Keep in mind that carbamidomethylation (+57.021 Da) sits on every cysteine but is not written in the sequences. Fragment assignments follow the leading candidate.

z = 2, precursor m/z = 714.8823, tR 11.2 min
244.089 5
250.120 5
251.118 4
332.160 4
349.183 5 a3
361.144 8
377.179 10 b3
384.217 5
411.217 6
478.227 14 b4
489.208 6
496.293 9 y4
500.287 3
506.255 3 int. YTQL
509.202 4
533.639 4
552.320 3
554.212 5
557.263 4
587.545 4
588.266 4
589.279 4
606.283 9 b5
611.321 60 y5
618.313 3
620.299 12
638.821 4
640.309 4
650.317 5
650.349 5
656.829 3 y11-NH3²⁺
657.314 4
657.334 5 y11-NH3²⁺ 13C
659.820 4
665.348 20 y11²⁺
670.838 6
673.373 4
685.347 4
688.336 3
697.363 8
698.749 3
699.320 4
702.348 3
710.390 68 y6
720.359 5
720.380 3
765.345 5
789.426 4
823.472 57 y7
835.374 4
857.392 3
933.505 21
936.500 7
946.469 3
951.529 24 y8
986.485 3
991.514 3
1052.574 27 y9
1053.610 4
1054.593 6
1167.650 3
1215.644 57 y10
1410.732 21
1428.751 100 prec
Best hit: VNYTQLVDLHAR - almost certain
Modified residues: none | Formula: C63H101N19O19 | Error: -1.4 ppm | Share of listed intensity explained: 65% | Backbone bonds with an ion: 8 of 11 | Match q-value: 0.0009 | Cleavage: one end was not made by the enzyme

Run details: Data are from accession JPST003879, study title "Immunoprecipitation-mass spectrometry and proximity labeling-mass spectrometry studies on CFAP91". The sample comes from Mus musculus. The sample: method: nanoLC-MS/MS, timsTOF Pro. The digesting enzyme was trypsin.